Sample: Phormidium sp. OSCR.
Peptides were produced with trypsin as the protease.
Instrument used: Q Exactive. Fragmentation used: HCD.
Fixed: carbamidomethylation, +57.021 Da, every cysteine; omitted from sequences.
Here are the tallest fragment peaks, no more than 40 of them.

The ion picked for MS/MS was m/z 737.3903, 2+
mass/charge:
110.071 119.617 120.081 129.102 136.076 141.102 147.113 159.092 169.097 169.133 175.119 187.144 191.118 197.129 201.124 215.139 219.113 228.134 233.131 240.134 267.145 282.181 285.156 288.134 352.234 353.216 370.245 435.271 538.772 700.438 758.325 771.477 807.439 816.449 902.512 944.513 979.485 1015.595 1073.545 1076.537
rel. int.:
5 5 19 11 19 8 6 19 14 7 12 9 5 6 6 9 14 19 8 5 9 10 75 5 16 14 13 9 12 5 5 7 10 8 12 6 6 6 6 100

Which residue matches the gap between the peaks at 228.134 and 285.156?
It works out to 57.022, which fits glycine (G) (residue mass 57.021).

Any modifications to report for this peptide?
No reportable modification.

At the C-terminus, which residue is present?
Arginine, i.e. R.

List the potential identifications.
INGIPGDSLGDFLR (high)

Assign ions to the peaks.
{"y1 +R": 175.119, "y3 +FL": 435.271, "y7": 807.439, "y9 +GD": 979.485, "y10 +P": 1076.537, "y10(2+)": 538.772, "b2 +IN": 228.134, "b3 +G": 285.156, "b3-H2O": 267.145, "internal SL": 201.124, "immonium F": 120.081}

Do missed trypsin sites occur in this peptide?
No site was missed.

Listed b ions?
b2 and b3.

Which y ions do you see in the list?
y1, y3, y7, y9 and y10.

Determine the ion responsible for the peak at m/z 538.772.
It is y10(2+) at m/z 538.772: the last 10 residues (PGDSLGDFLR), charge 2+.